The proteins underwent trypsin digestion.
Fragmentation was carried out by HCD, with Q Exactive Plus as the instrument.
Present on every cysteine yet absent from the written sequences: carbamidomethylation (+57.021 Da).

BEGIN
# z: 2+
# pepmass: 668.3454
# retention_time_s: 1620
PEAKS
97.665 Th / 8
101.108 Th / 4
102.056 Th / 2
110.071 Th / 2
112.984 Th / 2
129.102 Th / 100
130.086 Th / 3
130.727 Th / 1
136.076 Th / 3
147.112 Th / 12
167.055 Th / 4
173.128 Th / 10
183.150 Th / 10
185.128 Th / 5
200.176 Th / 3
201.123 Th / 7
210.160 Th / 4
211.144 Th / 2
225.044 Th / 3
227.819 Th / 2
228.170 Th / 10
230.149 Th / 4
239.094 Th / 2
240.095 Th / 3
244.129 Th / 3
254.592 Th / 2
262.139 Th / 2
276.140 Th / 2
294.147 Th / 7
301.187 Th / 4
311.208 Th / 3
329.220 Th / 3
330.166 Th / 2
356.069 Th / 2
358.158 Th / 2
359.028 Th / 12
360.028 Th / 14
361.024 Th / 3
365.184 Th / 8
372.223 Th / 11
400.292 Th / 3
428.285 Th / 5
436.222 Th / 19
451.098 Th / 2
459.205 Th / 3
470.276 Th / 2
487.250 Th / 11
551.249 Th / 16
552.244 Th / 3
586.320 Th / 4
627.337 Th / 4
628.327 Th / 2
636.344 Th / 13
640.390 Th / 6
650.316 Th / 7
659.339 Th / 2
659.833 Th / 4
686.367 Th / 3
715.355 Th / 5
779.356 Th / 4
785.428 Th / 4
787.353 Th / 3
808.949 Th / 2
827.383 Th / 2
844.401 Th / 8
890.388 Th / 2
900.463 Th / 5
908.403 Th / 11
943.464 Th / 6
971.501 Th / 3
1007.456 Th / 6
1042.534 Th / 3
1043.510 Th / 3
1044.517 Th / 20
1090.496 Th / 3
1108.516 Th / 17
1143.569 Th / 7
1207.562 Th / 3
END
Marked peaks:
101.108 a_1
102.056 immonium E
129.102 y_1-18
130.086 y_1-17
147.112 y_1
200.176 a_2
210.160 b_2-18
211.144 b_2-17
228.170 b_2
230.149 y_2-64
294.147 y_2
301.187 y_3-64
311.208 b_3-18
329.220 b_3
330.166 internal TVE
358.158 internal VEE
365.184 y_3
372.223 y_4-64
400.292 a_4
428.285 b_4
436.222 y_4
459.205 internal TVEE
487.250 y_5-64
551.249 y_5
586.320 y_6-64
636.344 precursor-64(2+)
650.316 y_6
659.339 precursor-18(2+)
659.833 precursor-17(2+)
686.367 b_6
715.355 y_7-64
779.356 y_7
844.401 y_8-64
890.388 y_8-18
900.463 b_8
908.403 y_8
943.464 y_9-64
971.501 b_9
1042.534 b_10
1044.517 y_10-64
1090.496 y_10-18
1108.516 y_10
Potential peptides:
1. KVTVEEVN[Deamidated]AAM[Oxidation]K | secure
Modifications: deamidation on N8 and oxidation on M11
Molecular formula: C56H98N14O21S
Mass error: +0.8 ppm
Backbone bonds with an ion: 10 of 11
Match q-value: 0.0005
Precursor neutral mass: 1334.676 Da